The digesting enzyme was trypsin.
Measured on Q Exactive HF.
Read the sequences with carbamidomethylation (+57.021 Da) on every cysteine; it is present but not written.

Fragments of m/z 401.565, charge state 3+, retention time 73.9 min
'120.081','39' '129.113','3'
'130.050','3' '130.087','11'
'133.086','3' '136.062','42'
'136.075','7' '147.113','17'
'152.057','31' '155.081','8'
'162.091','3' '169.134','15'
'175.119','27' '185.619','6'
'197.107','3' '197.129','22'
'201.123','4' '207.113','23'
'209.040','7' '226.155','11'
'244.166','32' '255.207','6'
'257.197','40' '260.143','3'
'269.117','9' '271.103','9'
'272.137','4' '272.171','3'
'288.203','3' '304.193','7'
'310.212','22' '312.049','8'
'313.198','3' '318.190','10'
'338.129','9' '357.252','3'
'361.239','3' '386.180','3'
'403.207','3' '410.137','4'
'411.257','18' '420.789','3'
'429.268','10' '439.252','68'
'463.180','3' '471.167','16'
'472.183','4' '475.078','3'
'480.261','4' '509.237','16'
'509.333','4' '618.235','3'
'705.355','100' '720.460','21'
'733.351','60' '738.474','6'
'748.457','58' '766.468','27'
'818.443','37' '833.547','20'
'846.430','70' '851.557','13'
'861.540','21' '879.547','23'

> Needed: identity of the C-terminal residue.
K, that is, lysine.

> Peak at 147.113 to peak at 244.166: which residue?
The residue mass of proline (P) is 97.053, which matches the gap of 97.053.

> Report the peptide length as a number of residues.
It contains 10 residues.

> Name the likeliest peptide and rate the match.
#1 GRRS(ph)PVLLPK (prob. 99%)

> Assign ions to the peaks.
[(147.113, "y1"), (244.166, "y2"), (357.252, "y3"), (185.619, "b3^2+"), (269.117, "b4^2+"), (733.351, "b6"), (846.430, "b7"), (480.261, "b8^2+"), (130.087, "y1-NH3"), (226.155, "y2-H2O"), (197.107, "b2-NH3"), (439.252, "b4-H3PO4"), (318.190, "b6-H3PO4^2+"), (748.457, "b7-H3PO4"), (861.540, "b8-H3PO4"), (705.355, "a6"), (818.443, "a7"), (310.212, "internal-PVL"), (129.113, "Imm-R")]